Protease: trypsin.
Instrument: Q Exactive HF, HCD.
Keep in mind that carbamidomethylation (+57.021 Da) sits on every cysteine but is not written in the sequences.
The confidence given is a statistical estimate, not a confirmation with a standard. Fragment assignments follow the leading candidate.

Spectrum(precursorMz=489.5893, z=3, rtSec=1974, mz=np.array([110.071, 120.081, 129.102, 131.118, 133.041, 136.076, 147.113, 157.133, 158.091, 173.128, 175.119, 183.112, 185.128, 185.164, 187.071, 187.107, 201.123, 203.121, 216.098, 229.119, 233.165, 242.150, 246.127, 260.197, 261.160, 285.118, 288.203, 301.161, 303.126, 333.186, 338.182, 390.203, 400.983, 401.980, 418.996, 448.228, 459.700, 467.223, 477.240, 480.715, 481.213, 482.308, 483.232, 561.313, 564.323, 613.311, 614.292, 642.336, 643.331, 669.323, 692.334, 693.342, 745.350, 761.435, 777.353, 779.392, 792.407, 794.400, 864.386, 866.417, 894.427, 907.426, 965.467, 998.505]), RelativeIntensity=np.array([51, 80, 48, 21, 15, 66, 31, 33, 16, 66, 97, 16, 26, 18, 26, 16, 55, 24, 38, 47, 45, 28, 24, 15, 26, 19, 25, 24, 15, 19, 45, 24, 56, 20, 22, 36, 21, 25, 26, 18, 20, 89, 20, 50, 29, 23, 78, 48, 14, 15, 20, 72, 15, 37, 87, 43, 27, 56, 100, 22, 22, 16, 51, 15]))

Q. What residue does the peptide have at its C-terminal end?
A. Arginine [R].

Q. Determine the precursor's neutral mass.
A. 1465.746 Da, i.e. (m/z − 1.00728) × 3.

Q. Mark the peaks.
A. 110.07 [H immonium], 120.08 [F immonium], 158.09 [y1-NH3], 175.12 [y1], 242.15 [b2], 288.20 [y2], 390.20 [y6^2], 482.31 [y4], 483.23 [y8^2], 613.31 [y10^2], 642.34 [y5], 779.39 [y6], 894.43 [y7], 965.47 [y8]

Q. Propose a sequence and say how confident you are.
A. LQFIADHCPPLR (0.99)

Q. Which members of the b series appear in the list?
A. b2.

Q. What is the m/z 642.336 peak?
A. The m/z 642.336 peak is y5, meaning the last 5 residues (CPPLR), charge 1+.

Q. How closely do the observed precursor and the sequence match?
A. The calculated value is m/z 489.5906, and the resulting error is -2.7 ppm.